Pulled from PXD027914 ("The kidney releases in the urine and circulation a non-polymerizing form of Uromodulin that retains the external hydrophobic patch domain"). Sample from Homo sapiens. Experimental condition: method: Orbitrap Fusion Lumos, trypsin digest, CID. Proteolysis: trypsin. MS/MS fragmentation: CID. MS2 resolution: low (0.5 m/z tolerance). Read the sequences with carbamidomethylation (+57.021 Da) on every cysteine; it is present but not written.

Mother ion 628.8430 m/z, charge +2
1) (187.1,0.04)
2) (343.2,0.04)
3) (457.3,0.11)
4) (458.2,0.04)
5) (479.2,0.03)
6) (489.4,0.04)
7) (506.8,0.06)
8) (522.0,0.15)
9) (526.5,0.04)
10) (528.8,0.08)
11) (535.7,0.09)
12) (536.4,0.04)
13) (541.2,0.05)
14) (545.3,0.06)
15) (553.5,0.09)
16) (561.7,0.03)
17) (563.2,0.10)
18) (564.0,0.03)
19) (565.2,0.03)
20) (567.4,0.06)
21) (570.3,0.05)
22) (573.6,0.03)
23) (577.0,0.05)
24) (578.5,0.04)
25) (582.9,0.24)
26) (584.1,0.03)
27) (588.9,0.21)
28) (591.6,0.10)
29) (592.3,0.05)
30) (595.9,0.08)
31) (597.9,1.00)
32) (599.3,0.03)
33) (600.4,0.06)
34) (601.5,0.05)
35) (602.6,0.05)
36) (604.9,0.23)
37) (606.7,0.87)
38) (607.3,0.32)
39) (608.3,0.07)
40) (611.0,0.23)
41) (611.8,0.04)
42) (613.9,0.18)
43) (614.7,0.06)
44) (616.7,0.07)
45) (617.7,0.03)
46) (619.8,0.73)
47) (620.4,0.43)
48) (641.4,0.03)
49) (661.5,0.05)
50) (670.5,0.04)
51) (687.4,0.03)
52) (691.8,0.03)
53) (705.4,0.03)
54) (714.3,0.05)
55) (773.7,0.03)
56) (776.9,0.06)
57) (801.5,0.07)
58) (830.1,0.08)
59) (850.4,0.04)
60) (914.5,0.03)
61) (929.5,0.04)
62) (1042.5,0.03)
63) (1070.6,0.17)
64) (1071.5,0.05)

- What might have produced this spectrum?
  {"TILQCALNRPA": "99%"}

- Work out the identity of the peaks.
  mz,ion
343.2,y3
457.3,y4
570.3,y5
641.4,y6
801.5,y7
929.5,y8
522.0,y9 2+
687.4,b6
914.5,b8
1070.6,b9
553.5,y5-NH3
599.3,b5-NH3
670.5,b6-NH3
619.8,precursor-H2O 2+
458.2,y4 M+1
1071.5,b9 M+1

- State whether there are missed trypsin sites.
  No missed cleavages.